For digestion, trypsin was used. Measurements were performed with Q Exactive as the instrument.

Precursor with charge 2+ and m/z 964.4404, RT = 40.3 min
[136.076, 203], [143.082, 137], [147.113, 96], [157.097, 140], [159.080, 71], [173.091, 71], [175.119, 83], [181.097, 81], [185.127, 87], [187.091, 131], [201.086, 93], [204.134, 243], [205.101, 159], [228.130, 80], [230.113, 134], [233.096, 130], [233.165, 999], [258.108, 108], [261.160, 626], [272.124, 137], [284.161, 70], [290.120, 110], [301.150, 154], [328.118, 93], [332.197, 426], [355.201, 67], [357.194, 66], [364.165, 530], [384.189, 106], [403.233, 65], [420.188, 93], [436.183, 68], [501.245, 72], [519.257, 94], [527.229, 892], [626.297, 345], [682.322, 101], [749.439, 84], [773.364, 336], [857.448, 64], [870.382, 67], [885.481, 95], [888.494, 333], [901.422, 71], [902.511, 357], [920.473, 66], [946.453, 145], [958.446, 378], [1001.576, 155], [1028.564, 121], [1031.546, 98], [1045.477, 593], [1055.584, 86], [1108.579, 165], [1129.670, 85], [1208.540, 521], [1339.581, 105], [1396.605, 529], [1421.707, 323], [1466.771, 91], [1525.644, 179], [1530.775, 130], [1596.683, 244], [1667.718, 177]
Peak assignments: y1+ (147.113); y2+ (204.134); y3+ (364.165); y4+ (527.229); y5+ (626.297); y6+ (773.364); y7+ (901.422); y8+ (958.446); y9+ (1045.477); y10+ (1208.540); y11+ (1339.581); y12+ (1396.605); y13+ (1525.644); y14+ (1596.683); y15+ (1667.718); b2+ (261.160); b3+ (332.197); b4+ (403.233); a2+ (233.165); int. AA (143.082); int. AE-CO (173.091); int. IA (185.127); int. AE (201.086); int. AEG (258.108); int. AAE (272.124); int. SGQF (420.188); int. YSGQ (436.183); Y immonium (136.076)
Possible identities:
#1 FIAAEGMYSGQFVYC[Carbamidomethyl]GK [high]
PTMs: carbamidomethylation on C15; Elemental formula: C88H126N20O25S2; Theoretical neutral mass: 1926.8644 Da; Precursor error: +0.9 ppm; Matched intensity: 65%; Cleavages seen: 15 of 16; Observed mass: 1926.866 Da; Order not fixed by the main ion series: F1-I2